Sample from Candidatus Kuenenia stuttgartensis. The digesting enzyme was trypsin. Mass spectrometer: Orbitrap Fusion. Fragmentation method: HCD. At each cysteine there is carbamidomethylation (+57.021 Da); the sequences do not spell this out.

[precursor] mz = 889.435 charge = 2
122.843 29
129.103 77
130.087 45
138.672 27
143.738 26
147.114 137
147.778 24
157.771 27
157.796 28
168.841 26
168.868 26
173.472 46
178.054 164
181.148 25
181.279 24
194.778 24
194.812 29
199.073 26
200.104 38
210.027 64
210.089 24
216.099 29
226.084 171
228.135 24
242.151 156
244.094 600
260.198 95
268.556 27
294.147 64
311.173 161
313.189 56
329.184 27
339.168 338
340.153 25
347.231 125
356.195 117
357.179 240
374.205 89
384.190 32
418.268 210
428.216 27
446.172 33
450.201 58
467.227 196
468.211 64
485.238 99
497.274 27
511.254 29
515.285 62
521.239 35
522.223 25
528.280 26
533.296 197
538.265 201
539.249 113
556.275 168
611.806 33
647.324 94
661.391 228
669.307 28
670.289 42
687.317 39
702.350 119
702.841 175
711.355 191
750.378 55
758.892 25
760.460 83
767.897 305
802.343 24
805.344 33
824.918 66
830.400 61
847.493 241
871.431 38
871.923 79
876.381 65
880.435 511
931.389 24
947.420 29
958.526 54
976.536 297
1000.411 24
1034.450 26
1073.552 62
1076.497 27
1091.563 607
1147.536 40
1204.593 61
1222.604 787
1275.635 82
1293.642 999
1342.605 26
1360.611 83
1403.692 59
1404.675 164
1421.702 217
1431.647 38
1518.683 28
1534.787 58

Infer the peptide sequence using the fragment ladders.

The neutral mass is 1776.855 Da for the 2+ precursor at m/z 889.435.

y ladder as read from the C-terminus, with water plus a proton (19.018) as the base:
y1 147.114: +128.096 = K
y2 260.198: +113.084 = L/I
y3 347.231: +87.033 = S
y4 418.268: +71.037 = A
y5 533.296: +115.028 = D
y6 661.391: +128.095 = K
y7 760.460: +99.069 = V
y8 847.493: +87.033 = S
y9 976.536: +129.043 = E
y10 1091.563: +115.027 = D
y11 1222.604: +131.041 = M
y12 1293.642: +71.038 = A
y13 1421.702: +128.060 = Q
y14 1534.787: +113.085 = L/I
Subtract the last y ion from the whole peptide (MH+): 243.08 = perhaps D + Q, or E + N (order unknown)

b series from the N-terminal end, starting value H+ (1.007):
b2 244.094: +243.087 = perhaps D + Q, or E + N, or G + W (order unknown)
b3 357.179: +113.085 = L/I
b4 485.238: +128.059 = Q
b5 556.275: +71.037 = A
b6 687.317: +131.042 = M
b7 802.343: +115.026 = D
b8 931.389: +129.046 = E
b? 1360.611: +429.222 = a gap that this step does not resolve
b? 1431.647: +71.036 = A
b? 1518.683: +87.036 = S
Gap from the last b ion to MH+ - H2O: 241.17 = perhaps K + L/I (order unknown)

Putting the steps together: <243.087>LQAMDESVKDASLK. This is not a full sequence. Each L may be isoleucine.

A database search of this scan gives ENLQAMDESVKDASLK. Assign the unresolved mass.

EN weighs 243.086, for the gap of 243.087.
The whole peptide comes to 1776.856 Da, against 1776.855 measured.

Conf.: 0.99
Interpreted peaks: y1-H2O 129.103 | y1-NH3 130.087 | y1 147.114 | internal QA 200.104 | a2 216.099 | b2-H2O 226.084 | internal NL 228.135 | internal LQ 242.151 | b2 244.094 | y2 260.198 | internal LQA 313.189 | a3 329.184 | b3-H2O 339.168 | b3-NH3 340.153 | y3 347.231 | internal NLQ 356.195 | b3 357.179 | y4 418.268 | internal QAMD 446.172 | b4-H2O 467.227 | b4-NH3 468.211 | b4 485.238 | y5-H2O 515.285 | a5 528.280 | y5 533.296 | b5-H2O 538.265 | b5-NH3 539.249 | b5 556.275 | y11++ 611.806 | y12++ 647.324 | y6 661.391 | b6-H2O 669.307 | b6-NH3 670.289 | b6 687.317 | y13-H2O++ 702.350 | y13-NH3++ 702.841 | y13++ 711.355 | y14-H2O++ 758.892 | y7 760.460 | y14++ 767.897 | b7 802.343 | y15++ 824.918 | y8 847.493 | parent-H2O++ 880.435 | b8 931.389 | y9-H2O 958.526 | y9 976.536 | b9-H2O 1000.411 | y10-H2O 1073.552 | y10 1091.563 | y11-H2O 1204.593 | y11 1222.604 | y12-H2O 1275.635 | y12 1293.642 | b12-H2O 1342.605 | b12 1360.611 | y13-H2O 1403.692 | y13-NH3 1404.675 | y13 1421.702 | b13 1431.647 | b14 1518.683 | y14 1534.787